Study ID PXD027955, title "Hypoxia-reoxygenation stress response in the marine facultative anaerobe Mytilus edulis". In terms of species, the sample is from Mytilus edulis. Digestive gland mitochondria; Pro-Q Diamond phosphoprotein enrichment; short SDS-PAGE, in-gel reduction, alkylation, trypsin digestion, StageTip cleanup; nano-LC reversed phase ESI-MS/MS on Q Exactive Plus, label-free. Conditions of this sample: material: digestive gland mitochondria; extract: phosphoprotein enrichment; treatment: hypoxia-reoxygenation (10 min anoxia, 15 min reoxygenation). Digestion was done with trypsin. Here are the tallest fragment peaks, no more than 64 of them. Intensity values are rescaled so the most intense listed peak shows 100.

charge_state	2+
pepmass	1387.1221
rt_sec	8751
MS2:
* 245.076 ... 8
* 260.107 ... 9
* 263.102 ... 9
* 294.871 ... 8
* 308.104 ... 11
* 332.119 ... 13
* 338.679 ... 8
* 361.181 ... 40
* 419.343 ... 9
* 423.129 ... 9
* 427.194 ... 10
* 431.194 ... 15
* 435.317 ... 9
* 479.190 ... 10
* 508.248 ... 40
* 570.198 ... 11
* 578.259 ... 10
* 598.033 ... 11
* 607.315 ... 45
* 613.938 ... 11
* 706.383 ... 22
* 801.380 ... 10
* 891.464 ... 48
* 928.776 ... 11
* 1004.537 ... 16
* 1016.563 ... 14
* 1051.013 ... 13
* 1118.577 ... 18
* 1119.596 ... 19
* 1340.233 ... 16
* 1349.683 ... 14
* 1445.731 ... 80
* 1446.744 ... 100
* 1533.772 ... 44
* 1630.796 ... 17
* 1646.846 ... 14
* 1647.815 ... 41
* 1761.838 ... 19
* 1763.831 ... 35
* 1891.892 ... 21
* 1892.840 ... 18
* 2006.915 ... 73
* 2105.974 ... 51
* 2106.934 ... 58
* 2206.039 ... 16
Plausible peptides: {"FDFC[Carbamidomethyl]VVDEDNSPTENLGQVVFGER": "99%"}
Molecular formula: C120H177N31O43S
Calculated monoisotopic mass: 2772.2337 Da
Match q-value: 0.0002
Measured neutral mass: 2772.230 Da
Stretches of unproven order: F1-D2, F3-C4, V5-E8, D9-S11, P12-E14, G17-Q18, G22-R24
Peak assignments:
* 1446.744 = y13 M+1
* 1445.731 = y13
* 891.464 = y8
* 607.315 = y5
* 508.248 = y4
* 361.181 = y3
* 706.383 = y6
* 1761.838 = y16
* 1118.577 = y10
* 1004.537 = y9
* 570.198 = b4
* 423.129 = int. DFC[Carbamidomethyl]
* 263.102 = b2